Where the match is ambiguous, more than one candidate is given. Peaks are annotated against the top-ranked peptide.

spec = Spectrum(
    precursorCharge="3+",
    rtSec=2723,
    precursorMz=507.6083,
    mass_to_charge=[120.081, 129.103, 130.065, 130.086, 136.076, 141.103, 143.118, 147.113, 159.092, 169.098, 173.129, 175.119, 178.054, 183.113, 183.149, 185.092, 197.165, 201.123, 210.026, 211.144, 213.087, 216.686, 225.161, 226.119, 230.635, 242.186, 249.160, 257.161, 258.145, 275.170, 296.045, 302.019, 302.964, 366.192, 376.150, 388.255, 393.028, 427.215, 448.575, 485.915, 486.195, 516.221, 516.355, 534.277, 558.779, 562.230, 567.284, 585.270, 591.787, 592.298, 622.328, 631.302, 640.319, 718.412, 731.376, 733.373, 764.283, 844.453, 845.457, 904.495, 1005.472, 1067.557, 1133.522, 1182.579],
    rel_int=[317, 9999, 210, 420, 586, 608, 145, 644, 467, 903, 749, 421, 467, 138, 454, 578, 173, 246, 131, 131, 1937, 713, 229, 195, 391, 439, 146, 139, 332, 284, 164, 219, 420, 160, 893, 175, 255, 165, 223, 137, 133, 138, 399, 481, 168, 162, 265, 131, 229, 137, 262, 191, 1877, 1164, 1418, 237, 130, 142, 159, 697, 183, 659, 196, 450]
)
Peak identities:
129.10 y1-H2O
640.32 y10^2
718.41 y6
376.15 PDY internal
904.50 y7
1067.56 y8
147.11 y1
136.08 immonium Y
534.28 y8^2
159.09 immonium W
1182.58 y9
242.19 b2
130.09 y1-NH3
516.36 y4
258.15 y2-NH3
275.17 y2
567.28 b9^2
225.16 b2-NH3
591.79 y9^2
631.30 y10-H2O^2
1005.47 b8
388.26 y3
558.78 b9-NH3^2
427.22 y10^3
562.23 PDYW internal
257.16 y2-H2O
Plausible peptides:
* LKPDYWSDKLQK (0.99)
PTMs: none
Chemical formula: C71H109N17O20
Calculated mass: 1519.8035 Da
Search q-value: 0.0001
Protein: MAX gene-associated protein (MGA, Q8IWI9)
Residues: 2405-2416
Organism: Homo sapiens
Residues the ladder does not order: L1-K2, S7-D8

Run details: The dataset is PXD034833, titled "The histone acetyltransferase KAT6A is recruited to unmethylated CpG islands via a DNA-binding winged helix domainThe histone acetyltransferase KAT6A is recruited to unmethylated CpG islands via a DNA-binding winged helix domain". The biological source of the sample is Homo sapiens. Proteolytic enzyme: trypsin. Peptides were fragmented with HCD and the spectra were recorded on Q Exactive HF.